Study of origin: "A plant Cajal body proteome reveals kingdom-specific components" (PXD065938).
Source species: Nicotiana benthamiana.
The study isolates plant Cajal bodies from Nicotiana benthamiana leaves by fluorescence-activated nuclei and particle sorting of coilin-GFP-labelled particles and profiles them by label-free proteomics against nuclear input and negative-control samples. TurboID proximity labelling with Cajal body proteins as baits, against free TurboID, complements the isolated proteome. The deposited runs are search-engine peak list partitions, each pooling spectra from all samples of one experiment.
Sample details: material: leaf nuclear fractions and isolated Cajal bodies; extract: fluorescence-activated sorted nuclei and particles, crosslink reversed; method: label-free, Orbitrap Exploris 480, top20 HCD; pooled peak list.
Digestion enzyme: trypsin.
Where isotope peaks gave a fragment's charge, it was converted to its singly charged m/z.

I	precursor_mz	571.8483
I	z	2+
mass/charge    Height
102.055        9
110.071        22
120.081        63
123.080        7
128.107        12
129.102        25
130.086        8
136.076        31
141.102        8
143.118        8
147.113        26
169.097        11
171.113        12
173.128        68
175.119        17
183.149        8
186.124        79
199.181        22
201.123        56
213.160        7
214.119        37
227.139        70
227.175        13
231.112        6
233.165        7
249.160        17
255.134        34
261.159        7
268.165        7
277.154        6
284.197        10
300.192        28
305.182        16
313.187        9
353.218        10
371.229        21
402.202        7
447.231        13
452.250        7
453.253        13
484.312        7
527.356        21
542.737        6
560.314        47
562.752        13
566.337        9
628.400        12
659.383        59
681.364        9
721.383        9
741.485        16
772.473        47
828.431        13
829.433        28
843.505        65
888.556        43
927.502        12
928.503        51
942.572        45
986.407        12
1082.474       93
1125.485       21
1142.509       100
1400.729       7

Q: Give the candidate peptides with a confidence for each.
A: SIVALVLNASR, probability 99%

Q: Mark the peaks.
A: 173.128 -> a(2)+ | 175.119 -> y(1)+ | 201.123 -> b(2)+ | 284.197 -> internal-IVA | 300.192 -> b(3)+ | 353.218 -> b(4)-H2O+ | 371.229 -> b(4)+ | 447.231 -> y(4)+ | 484.312 -> b(5)+ | 560.314 -> y(5)+ | 659.383 -> y(6)+ | 772.473 -> y(7)+ | 843.505 -> y(8)+ | 942.572 -> y(9)+

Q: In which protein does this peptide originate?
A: Cleavage and polyadenylation specificity factor subunit 3-I-like (LOC104235738, A0A1U7XMY6, Nicotiana sylvestris), residues 568 to 578; the same sequence is also encoded elsewhere (other genes: 5).